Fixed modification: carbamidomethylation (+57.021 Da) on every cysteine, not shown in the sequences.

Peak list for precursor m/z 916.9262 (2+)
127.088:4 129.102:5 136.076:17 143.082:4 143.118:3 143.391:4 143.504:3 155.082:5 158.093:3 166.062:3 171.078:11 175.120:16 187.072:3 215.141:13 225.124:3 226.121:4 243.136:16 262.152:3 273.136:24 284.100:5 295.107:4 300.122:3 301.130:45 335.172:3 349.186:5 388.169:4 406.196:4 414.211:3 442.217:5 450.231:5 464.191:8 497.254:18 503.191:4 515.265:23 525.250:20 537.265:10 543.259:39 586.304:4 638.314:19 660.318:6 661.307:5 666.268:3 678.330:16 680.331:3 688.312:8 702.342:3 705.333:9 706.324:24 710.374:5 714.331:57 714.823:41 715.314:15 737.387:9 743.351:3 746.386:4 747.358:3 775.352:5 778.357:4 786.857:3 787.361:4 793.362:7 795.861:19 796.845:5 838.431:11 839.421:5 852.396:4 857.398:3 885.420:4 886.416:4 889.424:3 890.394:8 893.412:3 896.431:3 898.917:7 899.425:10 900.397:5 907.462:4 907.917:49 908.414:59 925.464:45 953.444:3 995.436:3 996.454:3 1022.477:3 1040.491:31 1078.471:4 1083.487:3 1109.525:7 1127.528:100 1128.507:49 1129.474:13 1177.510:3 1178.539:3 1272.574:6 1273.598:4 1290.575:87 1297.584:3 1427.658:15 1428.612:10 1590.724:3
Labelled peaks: y1 +R at 175.120, y2 +S at 262.152, y3 +S at 349.186, y4 +T at 450.231, y5 +S at 537.265, y6 +T at 638.314, y7 +V at 737.387, y8 +T at 838.431, y9 +S at 925.464, y10 +D at 1040.491, y11 +S at 1127.528, y12 +Y at 1290.575, y13 +H at 1427.658, y13++ at 714.331, y14 +Y at 1590.724, y14++ at 795.861, y15++ +L at 852.396, b2 +EL at 243.136, b3 +Y at 406.196, b4 +H at 543.259, b5 +Y at 706.324, b6 +S at 793.362, y1-NH3 at 158.093, y9-H2O at 907.462, y10-H2O at 1022.477, y11-H2O at 1109.525, y12-H2O at 1272.574, y14-H2O++ at 786.857, b2-H2O at 225.124, b4-H2O at 525.250, b5-H2O at 688.312, b6-H2O at 775.352, b10-H2O at 1177.510, a2 at 215.141, a4 at 515.265, a5 at 678.330, prec-H2O++ at 907.917, prec-NH3++ at 908.414, int(YH-CO) at 273.136, int(YH) at 301.130, int(HYSD) at 503.191, imm. Y at 136.076, y14-H2O++ 13C at 787.361
Call: ELYHYSDSTVTSTSSR, probability 0.99
Modified residues: none
Elemental formula: C77H117N21O31
Calculated mass: 1831.8224 Da
Error: +8.4 ppm
Backbone bonds with an ion: 15 of 15
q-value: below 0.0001
Source protein: Nidogen-2 (NID2, Q14112)
Position in protein: 668-683

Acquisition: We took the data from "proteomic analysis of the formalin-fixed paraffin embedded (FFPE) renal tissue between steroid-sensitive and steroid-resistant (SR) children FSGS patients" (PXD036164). Source organism: Homo sapiens. Experimental condition: material: kidney biopsy, formalin-fixed paraffin-embedded; clinical group: focal segmental glomerulosclerosis (children). The proteins were cleaved with trypsin. Fragmentation was carried out by HCD, with Q Exactive HF as the instrument.